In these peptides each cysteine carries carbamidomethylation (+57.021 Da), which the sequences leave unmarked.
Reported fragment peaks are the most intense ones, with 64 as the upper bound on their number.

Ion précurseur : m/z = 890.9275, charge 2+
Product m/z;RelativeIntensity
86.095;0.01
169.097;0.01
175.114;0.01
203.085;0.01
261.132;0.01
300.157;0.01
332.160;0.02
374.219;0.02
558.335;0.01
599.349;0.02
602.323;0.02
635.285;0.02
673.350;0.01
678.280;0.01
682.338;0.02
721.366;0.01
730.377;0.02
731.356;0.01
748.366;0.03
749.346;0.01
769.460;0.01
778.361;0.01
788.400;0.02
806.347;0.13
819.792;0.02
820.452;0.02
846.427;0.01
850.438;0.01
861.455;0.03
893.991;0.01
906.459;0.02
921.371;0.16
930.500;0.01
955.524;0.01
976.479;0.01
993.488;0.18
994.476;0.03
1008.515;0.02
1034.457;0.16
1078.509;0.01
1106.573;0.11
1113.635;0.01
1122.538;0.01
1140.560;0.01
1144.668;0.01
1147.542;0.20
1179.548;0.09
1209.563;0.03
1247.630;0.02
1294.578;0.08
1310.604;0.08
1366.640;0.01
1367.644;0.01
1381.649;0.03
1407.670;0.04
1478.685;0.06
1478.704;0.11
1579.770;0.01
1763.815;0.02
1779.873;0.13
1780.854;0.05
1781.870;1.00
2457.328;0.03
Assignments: 682.338 [y5]; 993.488 [y8 +PVD]; 1122.538 [y9 +E]; 1179.548 [y10 +G]; 1294.578 [y11 +D]; 1407.670 [y12 +I]; 374.219 [b3 +ILM[Oxidation]]; 602.323 [b5 +ID]; 788.400 [b7 +GE]; 976.479 [y8-NH3]; 86.095 [Imm-L/I]
First choice: ILM[Oxidation]IDGEPVDYCLAR
Posterior probability: 90%
Explained intensity: 15% | Bond coverage: 6 of 14 | Taxon: Pseudomonas fluorescens | Observed mass: 1779.840 Da

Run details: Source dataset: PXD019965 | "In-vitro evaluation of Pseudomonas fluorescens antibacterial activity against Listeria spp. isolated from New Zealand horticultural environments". Sample: Pseudomonas fluorescens. The sample: material: cells; medium: BHI broth; time: 24 h growth; extract: whole-cell lysate, tryptic digest. Cleavage enzyme: trypsin. These spectra were measured on TripleTOF 6600.